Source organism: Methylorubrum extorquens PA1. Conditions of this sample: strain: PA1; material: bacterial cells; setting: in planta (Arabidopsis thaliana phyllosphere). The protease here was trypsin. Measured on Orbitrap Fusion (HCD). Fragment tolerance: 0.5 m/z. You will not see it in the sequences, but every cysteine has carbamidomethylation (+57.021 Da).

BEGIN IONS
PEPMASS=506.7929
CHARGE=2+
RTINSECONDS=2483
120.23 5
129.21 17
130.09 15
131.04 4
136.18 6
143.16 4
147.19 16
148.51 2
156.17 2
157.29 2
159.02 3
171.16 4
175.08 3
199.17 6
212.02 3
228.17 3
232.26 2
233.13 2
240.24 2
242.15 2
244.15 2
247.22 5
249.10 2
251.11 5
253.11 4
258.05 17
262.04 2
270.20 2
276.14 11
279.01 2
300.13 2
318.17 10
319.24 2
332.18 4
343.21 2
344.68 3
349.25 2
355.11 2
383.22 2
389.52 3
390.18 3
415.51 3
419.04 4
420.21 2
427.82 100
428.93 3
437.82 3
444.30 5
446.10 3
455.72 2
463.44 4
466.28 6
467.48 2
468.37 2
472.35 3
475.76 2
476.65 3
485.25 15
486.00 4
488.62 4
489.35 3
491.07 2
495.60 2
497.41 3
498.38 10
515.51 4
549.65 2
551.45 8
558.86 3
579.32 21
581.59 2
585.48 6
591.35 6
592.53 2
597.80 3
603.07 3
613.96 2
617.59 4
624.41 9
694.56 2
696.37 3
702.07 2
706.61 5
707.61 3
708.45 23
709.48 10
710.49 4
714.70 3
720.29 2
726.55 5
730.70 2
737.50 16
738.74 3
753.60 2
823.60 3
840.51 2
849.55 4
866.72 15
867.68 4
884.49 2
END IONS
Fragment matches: 427.82 is y(7)^2, 129.21 is y(1)-18, 258.05 is y(2)-18, 737.50 is b(6), 147.19 is y(1), 866.72 is b(7), 276.14 is y(2), 624.41 is b(5), 585.48 is y(5), 867.68 is b(7) 13C, 849.55 is b(7)-17, 159.02 is b(1), 244.15 is a(2)
Top hit: (+43.01)-DLRPVIEK
Confidence: 0.80
Measured neutral mass: 1011.571 Da